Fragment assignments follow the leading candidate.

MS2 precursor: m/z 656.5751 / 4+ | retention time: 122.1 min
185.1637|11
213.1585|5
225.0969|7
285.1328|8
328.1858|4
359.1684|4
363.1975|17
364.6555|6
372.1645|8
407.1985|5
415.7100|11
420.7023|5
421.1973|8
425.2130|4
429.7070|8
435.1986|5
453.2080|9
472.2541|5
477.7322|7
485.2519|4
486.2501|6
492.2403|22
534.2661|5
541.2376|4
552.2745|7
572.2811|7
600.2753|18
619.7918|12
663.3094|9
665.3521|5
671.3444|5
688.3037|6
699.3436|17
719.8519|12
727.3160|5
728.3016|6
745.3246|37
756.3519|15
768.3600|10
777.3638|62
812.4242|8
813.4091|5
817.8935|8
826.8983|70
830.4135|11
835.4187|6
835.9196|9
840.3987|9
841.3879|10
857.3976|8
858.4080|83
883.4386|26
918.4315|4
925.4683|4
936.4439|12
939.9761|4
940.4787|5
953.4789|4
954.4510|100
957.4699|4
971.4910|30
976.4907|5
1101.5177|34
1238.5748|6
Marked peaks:
| m/z | ion |
|---|---|
| 363.20 | y3 |
| 492.24 | y4 |
| 756.35 | y6 |
| 857.40 | y7 |
| 954.45 | y8 |
| 477.73 | y8²⁺ |
| 1101.52 | y9 |
| 1238.57 | y10 |
| 619.79 | y10²⁺ |
| 663.31 | y11²⁺ |
| 719.85 | y12²⁺ |
| 777.36 | y13²⁺ |
| 826.90 | y14²⁺ |
| 883.44 | y15²⁺ |
| 939.98 | y16²⁺ |
| 541.24 | b5 |
| 688.30 | b6 |
| 745.32 | b7 |
| 858.41 | b8 |
| 429.71 | b8²⁺ |
| 971.49 | b9 |
| 486.25 | b9²⁺ |
| 835.42 | b15²⁺ |
| 936.44 | y8-H2O |
| 768.36 | y13-H2O²⁺ |
| 817.89 | y14-H2O²⁺ |
| 727.32 | b7-H2O |
| 728.30 | b7-NH3 |
| 364.66 | b7-NH3²⁺ |
| 840.40 | b8-H2O |
| 841.39 | b8-NH3 |
| 420.70 | b8-H2O²⁺ |
| 421.20 | b8-NH3²⁺ |
| 953.48 | b9-H2O |
| 925.47 | b17-H2O²⁺ |
| 830.41 | a8 |
| 185.16 | internal-LV-CO |
| 213.16 | internal-LV |
| 225.10 | internal-HS |
| 285.13 | internal-HF |
| 328.19 | internal-LVD |
| 372.16 | internal-SHF |
| 453.21 | internal-DLSH |
| 485.25 | internal-LSHF |
| 835.92 | b15²⁺ isotope |
| 940.48 | y16²⁺ isotope |
Interpretation: TTHSNFGLLVDLSHFPTTYETSR
Chance of being right: 0.99
PTMs: none
Chemical formula: C117H175N31O38
Error: -0.1 ppm
Explained intensity: 86%
Backbone bonds with an ion: 15 of 22
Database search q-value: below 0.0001
Species: Enterocloster citroniae
Measured neutral mass: 2622.271 Da
Residues whose order the peaks leave open: T1-N5, T18-Y19, T21-R23

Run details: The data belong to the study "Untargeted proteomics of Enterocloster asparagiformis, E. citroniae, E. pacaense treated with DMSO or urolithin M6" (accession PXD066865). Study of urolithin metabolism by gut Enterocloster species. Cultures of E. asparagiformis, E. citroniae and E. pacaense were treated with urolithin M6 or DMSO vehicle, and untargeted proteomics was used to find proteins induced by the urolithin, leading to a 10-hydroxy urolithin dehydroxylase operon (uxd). Recorded for this sample: material: cell lysate; treatment: vehicle (DMSO); time: 4 h. The protease used was trypsin. Tandem mass spectra were obtained on Orbitrap Fusion.